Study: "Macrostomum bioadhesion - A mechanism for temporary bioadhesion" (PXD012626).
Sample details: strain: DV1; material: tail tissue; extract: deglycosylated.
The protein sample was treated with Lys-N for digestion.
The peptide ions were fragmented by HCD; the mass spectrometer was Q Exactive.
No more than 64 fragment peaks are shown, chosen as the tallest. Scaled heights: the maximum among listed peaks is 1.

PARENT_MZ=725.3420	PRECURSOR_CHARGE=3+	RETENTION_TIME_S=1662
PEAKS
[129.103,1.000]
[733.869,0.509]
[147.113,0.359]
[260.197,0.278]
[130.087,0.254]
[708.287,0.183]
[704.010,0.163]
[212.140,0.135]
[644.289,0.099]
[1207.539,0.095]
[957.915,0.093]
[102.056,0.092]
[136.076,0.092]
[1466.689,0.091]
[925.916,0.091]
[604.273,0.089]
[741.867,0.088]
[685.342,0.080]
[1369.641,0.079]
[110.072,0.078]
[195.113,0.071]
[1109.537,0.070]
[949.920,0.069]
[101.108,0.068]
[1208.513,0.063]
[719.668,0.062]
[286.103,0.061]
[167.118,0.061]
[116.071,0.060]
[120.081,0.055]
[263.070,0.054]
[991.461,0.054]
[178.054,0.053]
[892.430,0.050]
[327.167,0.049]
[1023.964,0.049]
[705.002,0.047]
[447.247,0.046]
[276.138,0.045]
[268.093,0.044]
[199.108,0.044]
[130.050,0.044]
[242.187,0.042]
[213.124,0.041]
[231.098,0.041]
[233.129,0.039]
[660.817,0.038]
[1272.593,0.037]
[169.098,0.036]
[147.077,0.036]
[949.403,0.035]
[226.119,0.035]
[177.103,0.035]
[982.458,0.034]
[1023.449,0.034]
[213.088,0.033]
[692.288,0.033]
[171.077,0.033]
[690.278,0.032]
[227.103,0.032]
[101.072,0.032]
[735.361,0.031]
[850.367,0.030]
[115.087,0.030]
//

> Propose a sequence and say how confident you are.
KM[Oxidation]DSTEPPYSEARYNEIK
Posterior probability: 99%

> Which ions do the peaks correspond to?
| m/z | ion |
|---|---|
| 101.108 | a1 |
| 102.056 | E immonium |
| 129.103 | y1-H2O |
| 130.087 | y1-NH3 |
| 136.076 | Y immonium |
| 147.113 | y1 |
| 212.140 | b2-CH4SO |
| 242.187 | y2-H2O |
| 260.197 | y2 |
| 276.138 | b2 |
| 327.167 | b3-CH4SO |
| 447.247 | y7²⁺ |
| 644.289 | b6-CH4SO |
| 685.342 | y11²⁺ |
| 690.278 | b6-H2O |
| 704.010 | precursor-CH4SO³⁺ |
| 708.287 | b6 |
| 719.668 | precursor-NH3³⁺ |
| 733.869 | y12²⁺ |
| 892.430 | y15²⁺ |
| 949.403 | b16-NH3²⁺ |
| 957.915 | b16²⁺ |

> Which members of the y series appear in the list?
y1, y2, y7, y11, y12 and y15.

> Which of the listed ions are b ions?
b2, b6 and b16.

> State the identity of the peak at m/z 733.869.
The identity of the m/z 733.869 peak is y12²⁺: the last 12 residues (PPYSEARYNEIK), charge 2+.

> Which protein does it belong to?
Elongation factor 1-alpha (A0A1I8GGZ6), residues 155 to 172; it is shared, with other genes numbering 6.